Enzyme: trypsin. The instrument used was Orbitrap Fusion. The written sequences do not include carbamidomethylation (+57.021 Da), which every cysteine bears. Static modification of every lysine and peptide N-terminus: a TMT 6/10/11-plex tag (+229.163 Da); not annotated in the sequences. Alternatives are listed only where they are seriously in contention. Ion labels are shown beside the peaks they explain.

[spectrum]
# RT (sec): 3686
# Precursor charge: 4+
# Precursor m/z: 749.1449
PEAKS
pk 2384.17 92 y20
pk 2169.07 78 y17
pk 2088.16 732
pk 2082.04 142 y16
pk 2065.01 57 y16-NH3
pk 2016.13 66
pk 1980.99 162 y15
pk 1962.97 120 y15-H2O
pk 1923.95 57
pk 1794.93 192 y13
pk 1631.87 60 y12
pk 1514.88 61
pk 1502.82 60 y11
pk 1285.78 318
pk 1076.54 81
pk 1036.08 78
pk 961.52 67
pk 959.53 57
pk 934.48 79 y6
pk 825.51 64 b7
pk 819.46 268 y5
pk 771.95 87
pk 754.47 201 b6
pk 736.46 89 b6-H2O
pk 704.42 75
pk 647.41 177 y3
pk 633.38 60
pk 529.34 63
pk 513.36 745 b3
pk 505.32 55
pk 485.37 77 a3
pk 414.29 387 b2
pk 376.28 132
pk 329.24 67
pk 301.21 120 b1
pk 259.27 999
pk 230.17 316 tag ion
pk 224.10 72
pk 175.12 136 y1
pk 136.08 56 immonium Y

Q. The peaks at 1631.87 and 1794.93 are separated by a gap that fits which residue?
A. The observed gap, 163.06, agrees with the residue mass of tyrosine (Y), 163.06.

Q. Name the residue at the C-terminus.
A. Residue: arginine (R).

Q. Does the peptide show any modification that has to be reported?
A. Nope.

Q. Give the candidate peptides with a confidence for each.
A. ALVPSGASTGEYEAVELRDGDKDR
Assignment confidence: 99%
Likely interfering peptide: VIEKELDEQAQEK (3+, m/z 749.43): y1 376.28, y2 505.32, y3 633.38, y4 704.42, y6 961.52, y7 1076.54, b7 1285.78